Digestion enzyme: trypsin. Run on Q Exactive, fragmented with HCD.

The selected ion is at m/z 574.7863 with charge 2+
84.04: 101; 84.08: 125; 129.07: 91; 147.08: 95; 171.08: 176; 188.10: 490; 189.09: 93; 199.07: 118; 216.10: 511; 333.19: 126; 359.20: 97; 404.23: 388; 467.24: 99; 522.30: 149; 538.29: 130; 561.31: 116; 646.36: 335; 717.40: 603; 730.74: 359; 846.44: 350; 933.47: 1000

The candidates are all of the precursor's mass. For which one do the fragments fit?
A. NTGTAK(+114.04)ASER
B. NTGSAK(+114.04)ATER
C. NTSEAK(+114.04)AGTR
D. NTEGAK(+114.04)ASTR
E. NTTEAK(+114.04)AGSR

C = NTSEAK(+114.04)AGTR.

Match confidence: 99%
Explained peaks: imm. E-18 84.04, int AG 129.07, int TS-18 171.08, a2 188.10, int TS 189.09, b2-17 199.07, b2 216.10, y3 333.19, y6^2 359.20, y4 404.23, y8^2 467.24, y5 646.36, y6 717.40, y7 846.44, y8 933.47